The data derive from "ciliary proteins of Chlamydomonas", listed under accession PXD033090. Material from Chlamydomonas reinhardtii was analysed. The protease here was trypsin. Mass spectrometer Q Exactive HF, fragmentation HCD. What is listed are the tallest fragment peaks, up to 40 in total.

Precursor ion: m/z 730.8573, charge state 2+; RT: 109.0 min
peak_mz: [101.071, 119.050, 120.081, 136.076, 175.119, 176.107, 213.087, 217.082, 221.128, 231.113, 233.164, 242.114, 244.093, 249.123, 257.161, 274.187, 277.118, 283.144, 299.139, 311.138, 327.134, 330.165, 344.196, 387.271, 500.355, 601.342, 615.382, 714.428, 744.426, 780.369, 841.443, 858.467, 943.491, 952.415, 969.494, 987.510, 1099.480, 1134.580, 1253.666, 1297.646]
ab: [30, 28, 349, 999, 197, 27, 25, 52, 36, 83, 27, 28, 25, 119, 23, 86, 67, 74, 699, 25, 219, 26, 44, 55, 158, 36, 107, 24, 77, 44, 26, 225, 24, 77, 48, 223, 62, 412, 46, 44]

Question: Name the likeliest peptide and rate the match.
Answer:
* YYFENEDLIVR | secure

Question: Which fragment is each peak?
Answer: 120.081 [Imm-F], 136.076 [Imm-Y], 175.119 [y1], 244.093 [internal-EN], 249.123 [internal-FE-CO], 257.161 [y2-NH3], 274.187 [y2], 277.118 [internal-FE], 283.144 [internal-YF-CO], 299.139 [a2], 311.138 [internal-YF], 327.134 [b2], 387.271 [y3], 500.355 [y4], 615.382 [y5], 744.426 [y6], 841.443 [y7-NH3], 858.467 [y7], 969.494 [y8-H2O], 987.510 [y8], 1134.580 [y9], 1297.646 [y10]

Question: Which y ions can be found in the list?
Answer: y1, y2, y3, y4, y5, y6, y7, y8, y9 and y10.

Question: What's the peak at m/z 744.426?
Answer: Assignment for m/z 744.426: y6, i.e. the last 6 residues (EDLIVR), charge 1+.

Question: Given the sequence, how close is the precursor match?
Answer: theoretical_mz=730.8564; error=+1.2 ppm.